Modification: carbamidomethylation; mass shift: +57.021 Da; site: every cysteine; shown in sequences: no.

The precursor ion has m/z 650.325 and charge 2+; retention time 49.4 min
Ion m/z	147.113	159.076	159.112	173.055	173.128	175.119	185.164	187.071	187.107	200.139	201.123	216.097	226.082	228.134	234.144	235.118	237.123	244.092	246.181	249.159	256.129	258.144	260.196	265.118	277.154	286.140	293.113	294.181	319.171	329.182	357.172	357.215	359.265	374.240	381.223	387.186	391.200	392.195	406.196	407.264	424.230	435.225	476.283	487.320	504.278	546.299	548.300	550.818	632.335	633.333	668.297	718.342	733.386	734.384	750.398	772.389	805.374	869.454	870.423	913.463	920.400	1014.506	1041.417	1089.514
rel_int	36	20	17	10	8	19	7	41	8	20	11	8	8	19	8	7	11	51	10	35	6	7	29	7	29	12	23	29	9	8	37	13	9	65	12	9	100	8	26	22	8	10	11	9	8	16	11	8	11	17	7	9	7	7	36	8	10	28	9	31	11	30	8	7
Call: GEVTYTTSQVSK [0.99]
Formula: C55H90N14O22; Monoisotopic mass: 1298.6354 Da; Matched intensity: 21%; Bond coverage: 7 of 11; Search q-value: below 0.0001; Protein's organism: Homo sapiens; Measured neutral mass: 1298.635 Da
Peak identities: 147.113 -> y1; 234.144 -> y2; 548.300 -> y5; 750.398 -> y7; 913.463 -> y8; 1014.506 -> y9; 187.071 -> b2; 286.140 -> b3; 387.186 -> b4; 159.076 -> a2; 258.144 -> a3

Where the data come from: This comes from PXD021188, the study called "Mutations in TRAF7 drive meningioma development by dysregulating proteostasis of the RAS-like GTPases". This sample is of Homo sapiens origin. The study asks how loss of the E3 ubiquitin ligase TRAF7, mutated in meningioma, rewires the proteome of primary meningeal cells. These shotgun proteome runs likely compare TRAF7 knockdown (shTRAF7) with GFP control knockdown (shGFP), in triplicate. Sample conditions: material: primary meningeal cells; extract: tryptic digest, total proteome. The proteins were cleaved with trypsin. Mass spectrometer: Q Exactive HF.